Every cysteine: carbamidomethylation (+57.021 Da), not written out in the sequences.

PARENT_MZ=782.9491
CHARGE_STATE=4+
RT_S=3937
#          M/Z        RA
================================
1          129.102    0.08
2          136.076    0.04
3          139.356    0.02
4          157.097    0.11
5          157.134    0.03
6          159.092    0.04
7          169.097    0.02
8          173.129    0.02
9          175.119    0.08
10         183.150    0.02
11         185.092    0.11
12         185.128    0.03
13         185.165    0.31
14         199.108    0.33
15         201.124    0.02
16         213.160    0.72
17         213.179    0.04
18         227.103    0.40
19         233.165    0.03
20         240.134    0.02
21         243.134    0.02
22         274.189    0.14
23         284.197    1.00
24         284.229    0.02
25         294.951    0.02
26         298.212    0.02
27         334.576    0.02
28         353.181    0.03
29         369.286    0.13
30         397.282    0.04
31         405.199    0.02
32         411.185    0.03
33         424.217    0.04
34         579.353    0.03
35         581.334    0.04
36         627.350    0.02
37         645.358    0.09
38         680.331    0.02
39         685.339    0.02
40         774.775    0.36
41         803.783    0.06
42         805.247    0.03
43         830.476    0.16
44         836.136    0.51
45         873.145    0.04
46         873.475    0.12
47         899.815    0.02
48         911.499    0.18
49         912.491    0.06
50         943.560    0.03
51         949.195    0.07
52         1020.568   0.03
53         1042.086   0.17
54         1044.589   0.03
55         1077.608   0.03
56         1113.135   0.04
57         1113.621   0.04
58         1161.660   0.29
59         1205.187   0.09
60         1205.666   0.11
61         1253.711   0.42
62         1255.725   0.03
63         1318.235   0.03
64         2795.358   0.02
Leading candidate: VLALPEPSPAAPTLRSELELTLGKLEQ[Deamidated]VR
Confidence: 0.95
Next best: -
Mods: deamidation on Q27 | Explained intensity: 86% | Source protein: Plectin (PLEC, Q15149) | Taxon: Homo sapiens
Marked peaks: 157.097 internal-PS-CO, 157.134 internal-LA-CO, 169.097 internal-PA, 175.119 y(1), 185.092 internal-PS, 185.128 internal-LA, 185.165 a(2), 199.108 internal-PT, 213.160 b(2), 227.103 internal-PE, 240.134 internal-PAA, 243.134 internal-EL, 274.189 y(2), 284.197 b(3), 298.212 internal-LAL, 353.181 internal-PSPA, 369.286 a(4), 397.282 b(4), 411.185 internal-PEPS, 424.217 internal-PSPAA, 579.353 y(10)++, 627.350 y(5)-H2O, 645.358 y(5), 774.775 y(21)+++, 803.783 y(22)+++, 830.476 y(7), 836.136 y(23)+++, 911.499 y(25)+++, 943.560 y(8), 949.195 y(26)+++, 1042.086 y(18)++, 1077.608 y(19)++, 1113.135 y(20)++, 1161.660 y(21)++, 1205.187 y(22)++, 1253.711 y(23)++, 1318.235 y(24)++

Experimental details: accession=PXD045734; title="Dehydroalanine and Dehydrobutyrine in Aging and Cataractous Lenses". Source organism: Homo sapiens. Sample details: material: lens fiber cells; extract: urea-insoluble fraction; lens region: inner nucleus. Proteins were subjected to digestion with trypsin. Fragmentation by HCD; spectra measured on Q Exactive.